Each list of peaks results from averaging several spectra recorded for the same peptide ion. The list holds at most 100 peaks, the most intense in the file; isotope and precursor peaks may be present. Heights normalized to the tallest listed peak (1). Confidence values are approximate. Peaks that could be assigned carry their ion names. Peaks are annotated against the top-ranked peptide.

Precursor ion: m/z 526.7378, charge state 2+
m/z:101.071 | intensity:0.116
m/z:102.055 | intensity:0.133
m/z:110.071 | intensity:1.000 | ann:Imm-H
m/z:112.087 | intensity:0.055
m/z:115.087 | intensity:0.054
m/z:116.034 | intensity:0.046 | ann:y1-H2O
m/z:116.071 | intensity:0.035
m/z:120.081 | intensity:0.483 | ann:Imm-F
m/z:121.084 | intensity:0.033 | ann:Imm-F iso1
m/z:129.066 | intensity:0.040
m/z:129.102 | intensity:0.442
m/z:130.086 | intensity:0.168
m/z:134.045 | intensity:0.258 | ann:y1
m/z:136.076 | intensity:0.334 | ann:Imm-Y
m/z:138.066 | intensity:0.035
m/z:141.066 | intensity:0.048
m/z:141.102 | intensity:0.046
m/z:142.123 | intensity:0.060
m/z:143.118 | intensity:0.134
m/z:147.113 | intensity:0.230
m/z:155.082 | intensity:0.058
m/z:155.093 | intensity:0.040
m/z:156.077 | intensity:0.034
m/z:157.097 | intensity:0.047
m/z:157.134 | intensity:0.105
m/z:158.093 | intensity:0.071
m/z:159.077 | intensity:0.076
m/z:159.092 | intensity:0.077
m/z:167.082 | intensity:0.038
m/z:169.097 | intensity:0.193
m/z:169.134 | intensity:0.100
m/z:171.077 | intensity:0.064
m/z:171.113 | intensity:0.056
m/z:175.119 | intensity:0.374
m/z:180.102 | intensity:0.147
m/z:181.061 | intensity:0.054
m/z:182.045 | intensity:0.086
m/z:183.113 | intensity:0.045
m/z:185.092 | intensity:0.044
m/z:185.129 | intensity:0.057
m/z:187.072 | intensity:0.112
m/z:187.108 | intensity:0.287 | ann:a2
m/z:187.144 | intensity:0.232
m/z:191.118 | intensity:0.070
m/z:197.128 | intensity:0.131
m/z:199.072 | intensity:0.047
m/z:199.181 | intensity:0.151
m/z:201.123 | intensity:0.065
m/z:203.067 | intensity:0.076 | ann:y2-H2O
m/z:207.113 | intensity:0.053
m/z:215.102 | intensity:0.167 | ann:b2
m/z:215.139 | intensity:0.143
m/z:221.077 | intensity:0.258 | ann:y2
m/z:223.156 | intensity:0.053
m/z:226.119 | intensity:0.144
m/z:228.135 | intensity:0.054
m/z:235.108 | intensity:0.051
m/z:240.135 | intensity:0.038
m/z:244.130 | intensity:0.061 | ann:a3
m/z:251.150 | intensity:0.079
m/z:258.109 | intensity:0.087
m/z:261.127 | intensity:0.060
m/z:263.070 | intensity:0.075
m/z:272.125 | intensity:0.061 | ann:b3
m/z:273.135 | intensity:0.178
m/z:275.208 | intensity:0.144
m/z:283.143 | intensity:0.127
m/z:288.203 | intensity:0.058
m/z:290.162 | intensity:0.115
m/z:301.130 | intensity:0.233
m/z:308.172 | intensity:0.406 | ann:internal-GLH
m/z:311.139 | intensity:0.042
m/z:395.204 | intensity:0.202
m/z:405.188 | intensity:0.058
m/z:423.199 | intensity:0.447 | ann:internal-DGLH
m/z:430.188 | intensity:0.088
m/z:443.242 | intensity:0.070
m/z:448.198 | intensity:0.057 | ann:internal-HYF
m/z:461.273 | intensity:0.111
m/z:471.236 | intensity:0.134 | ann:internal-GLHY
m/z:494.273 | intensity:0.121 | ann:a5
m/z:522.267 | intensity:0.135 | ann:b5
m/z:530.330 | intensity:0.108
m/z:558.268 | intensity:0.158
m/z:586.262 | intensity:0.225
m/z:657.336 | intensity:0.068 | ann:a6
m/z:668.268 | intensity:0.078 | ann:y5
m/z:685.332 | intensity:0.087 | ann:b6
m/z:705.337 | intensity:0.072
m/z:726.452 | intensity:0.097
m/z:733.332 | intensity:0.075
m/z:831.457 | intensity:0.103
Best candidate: VDGLHYFSD - very strong
Formula: C48H65N11O16
Theoretical neutral mass: 1051.4611 Da
Matched intensity: 39%
Cleavages seen: 7 of 8
Order taken from the database: V1-D2

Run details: Sample origin: Escherichia coli. Fragmentation: HCD.